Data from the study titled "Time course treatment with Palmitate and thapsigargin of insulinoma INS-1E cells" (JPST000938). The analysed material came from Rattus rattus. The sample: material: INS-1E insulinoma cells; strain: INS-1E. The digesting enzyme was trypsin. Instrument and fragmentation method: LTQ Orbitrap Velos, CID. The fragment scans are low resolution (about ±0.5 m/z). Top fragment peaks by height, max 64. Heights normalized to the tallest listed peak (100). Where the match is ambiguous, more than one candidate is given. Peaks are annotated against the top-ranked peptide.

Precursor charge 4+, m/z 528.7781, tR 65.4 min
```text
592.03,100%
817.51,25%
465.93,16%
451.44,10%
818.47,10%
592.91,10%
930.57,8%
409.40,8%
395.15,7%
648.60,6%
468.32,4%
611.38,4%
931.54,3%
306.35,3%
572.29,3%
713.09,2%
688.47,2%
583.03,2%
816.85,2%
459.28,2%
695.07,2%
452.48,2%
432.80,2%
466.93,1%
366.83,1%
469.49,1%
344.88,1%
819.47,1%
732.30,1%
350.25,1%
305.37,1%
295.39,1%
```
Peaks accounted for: 451.44: y1+, 611.38: y2+, 306.35: y2++, 592.03: y7++, 648.60: y8++, 713.09: y9++, 468.32: b1+, 688.47: b3+, 817.51: b4+, 409.40: b4++, 930.57: b5+, 465.93: b5++, 583.03: y7-H2O++, 452.48: y1+ M+1, 469.49: b1+ M+1, 818.47: b4+ M+1, 931.54: b5+ M+1
Leading candidate: [iTRAQ8plex]-YGYEIPVDM[Oxidation]LC[Carbamidomethyl]K[iTRAQ8plex]
Chance of being right: 0.99
Modified residues: an iTRAQ 8-plex tag on the N-terminus, oxidation on M9, carbamidomethylation on C11 and an iTRAQ 8-plex tag on K12
Formula: C81[13C]14H150N20[15N]2O27S2
Calculated mass: 2111.0893 Da
Precursor mass error: -2.8 ppm
Share of listed intensity explained: 85%
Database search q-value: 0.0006
Neutral mass: 2111.083 Da